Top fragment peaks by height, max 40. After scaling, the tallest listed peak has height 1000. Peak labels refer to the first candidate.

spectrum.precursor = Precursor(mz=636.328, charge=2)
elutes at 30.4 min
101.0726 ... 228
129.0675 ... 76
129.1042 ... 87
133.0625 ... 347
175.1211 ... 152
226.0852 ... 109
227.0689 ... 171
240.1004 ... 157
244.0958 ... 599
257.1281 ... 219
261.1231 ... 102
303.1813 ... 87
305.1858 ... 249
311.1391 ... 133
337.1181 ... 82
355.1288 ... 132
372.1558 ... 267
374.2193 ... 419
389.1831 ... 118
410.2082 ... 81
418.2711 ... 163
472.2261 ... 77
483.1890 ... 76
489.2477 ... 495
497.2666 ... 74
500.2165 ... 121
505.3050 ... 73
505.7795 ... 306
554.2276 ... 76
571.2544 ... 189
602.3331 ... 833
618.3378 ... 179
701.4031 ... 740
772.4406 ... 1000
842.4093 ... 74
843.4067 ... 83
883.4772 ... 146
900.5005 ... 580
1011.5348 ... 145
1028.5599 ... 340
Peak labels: 175.12 (y1) | 303.18 (y2) | 374.22 (y3) | 489.25 (y4) | 602.33 (y5) | 701.40 (y6) | 772.44 (y7) | 900.50 (y8) | 1028.56 (y9) | 244.10 (b2) | 372.16 (b3) | 500.22 (b4) | 571.25 (b5) | 472.23 (y4-NH3) | 883.48 (y8-NH3) | 1011.53 (y9-NH3) | 505.78 (y9-H2O++) | 226.09 (b2-H2O) | 227.07 (b2-NH3) | 355.13 (b3-NH3) | 483.19 (b4-NH3) | 554.23 (b5-NH3) | 257.13 (QQ internal) | 101.07 (Q immonium)
Peptide matches:
#1 DQQQAVIDAQR | near certain, 99%
Modifications: none; Matched intensity: 78%; Bonds covered: 9 of 10; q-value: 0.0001; Residues whose order the peaks leave open: D1-Q2

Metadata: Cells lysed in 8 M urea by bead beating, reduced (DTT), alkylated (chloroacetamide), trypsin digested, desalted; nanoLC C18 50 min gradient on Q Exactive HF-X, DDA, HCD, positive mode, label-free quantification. The sample: material: bacterial cells; medium: meat simulation medium; time: exponential growth phase. The peptides come from proteins digested with trypsin. Fragmentation: HCD; instrument: Q Exactive HF-X.